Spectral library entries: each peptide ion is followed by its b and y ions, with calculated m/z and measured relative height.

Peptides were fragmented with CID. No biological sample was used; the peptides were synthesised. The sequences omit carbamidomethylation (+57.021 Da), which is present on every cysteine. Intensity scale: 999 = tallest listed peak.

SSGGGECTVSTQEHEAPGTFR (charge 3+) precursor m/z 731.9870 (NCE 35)
212.121  1 y3++
232.093  3 b3
289.114  24 b4
289.158  24 y5++
322.187  7 y2
346.136  11 b5
389.198  3 y7++
423.235  7 y3
475.178  43 b6
480.257  9 y4
522.249  24 y9++
577.309  206 y5
586.278  55 y10++
635.209  20 b7
636.802  186 y11++
648.346  98 y6
680.318  847 y12++
709.286  11 b14++
729.852  1 y13++
736.257  1 b8
773.807  25 b15++
777.389  44 y7
780.376  473 y14++
809.326  31 b16++
835.325  46 b9
860.391  999 y15++
886.363  10 b18++
914.448  39 y8
922.357  15 b10
924.913  265 y16++
936.887  5 b19++
953.423  353 y17++
981.934  295 y18++
1010.421  539 b20++
1010.445  539 y19++
1023.405  9 b11
1043.490  13 y9
1151.463  5 b12
1171.549  4 y10
1272.597  7 y11
1280.506  3 b13
1359.629  6 y12
1546.607  1 b15
1617.645  1 b16

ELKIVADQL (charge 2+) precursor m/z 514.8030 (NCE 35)
243.134  262 b2
260.160  294 y2
292.194  13 b5++
371.229  88 b3
375.187  652 y3
385.226  56 b7++
393.740  96 y7++
446.225  999 y4
449.256  410 b8++
484.313  120 b4
545.293  246 y5
583.381  452 b5
654.419  260 b6
658.377  287 y6
769.445  289 b7
786.472  175 y7
897.504  253 b8
899.556  14 y8

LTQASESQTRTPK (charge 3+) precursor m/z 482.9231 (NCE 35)
147.113  58 y1
173.110  7 y3++
215.139  138 b2
244.166  12 y2
251.161  19 y4++
343.198  40 b3
345.213  27 y3
365.714  21 y6++
409.230  53 y7++
414.235  16 b4
473.751  368 y8++
501.314  14 y4
517.267  104 y9++
551.778  318 b10++
552.786  396 y10++
602.302  82 b11++
602.362  82 y5
616.815  999 y11++
630.309  31 b6
650.828  170 b12++
667.339  273 y12++
717.341  7 b7
730.421  8 y6
817.453  20 y7
845.400  4 b8
946.448  9 b9
946.495  9 y8
1102.549  11 b10